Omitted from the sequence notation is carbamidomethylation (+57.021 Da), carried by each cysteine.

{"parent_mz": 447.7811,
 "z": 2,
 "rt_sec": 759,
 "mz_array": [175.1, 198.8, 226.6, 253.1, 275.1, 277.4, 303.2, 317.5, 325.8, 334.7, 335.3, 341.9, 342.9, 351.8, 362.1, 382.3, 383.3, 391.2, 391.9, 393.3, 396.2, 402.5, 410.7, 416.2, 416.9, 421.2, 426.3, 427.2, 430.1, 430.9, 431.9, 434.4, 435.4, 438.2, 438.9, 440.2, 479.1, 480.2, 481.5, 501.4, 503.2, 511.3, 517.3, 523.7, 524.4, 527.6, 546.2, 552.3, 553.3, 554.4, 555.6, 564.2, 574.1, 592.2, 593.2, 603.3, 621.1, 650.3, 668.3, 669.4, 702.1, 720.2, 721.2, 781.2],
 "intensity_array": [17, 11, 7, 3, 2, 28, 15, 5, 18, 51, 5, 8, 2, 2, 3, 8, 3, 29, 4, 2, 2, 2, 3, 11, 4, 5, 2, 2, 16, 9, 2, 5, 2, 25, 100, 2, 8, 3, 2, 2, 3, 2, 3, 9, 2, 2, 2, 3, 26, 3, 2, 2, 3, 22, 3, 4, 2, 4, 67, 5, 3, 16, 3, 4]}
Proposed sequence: LLDHIKR, confident, 98%
Chemical formula: C40H71N13O10; Share of listed intensity explained: 70%; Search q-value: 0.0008; Protein: DEAD-box ATP-dependent RNA helicase CshA (cshA, A0A2T5IF61); Location: 130-136; Species: Trichococcus patagoniensis; Residues whose order the peaks leave open: none
Labelled peaks: 175.1 y1; 303.2 y2; 416.2 y3; 553.3 y4; 277.4 y4^2; 668.3 y5; 334.7 y5^2; 391.2 y6^2; 341.9 b3; 479.1 b4; 592.2 b5; 720.2 b6; 650.3 y5-18; 325.8 y5-18^2; 438.9 precursor-18^2; 480.2 b4 isotope; 554.4 y4 isotope; 593.2 b5 isotope; 669.4 y5 isotope; 721.2 b6 isotope

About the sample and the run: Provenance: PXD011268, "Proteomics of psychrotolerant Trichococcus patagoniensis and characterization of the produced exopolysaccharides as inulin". Species: Trichococcus patagoniensis. The sample: strain: DSM 18806T; material: cells; treatment: growth at 0 °C; extract: French press lysate, in-gel tryptic digest; fraction: gel slice b. Proteins were subjected to digestion with trypsin. The mass spectrometer used was LTQ Orbitrap, with CID as the fragmentation method. The fragment scans are low resolution (about ±0.5 m/z).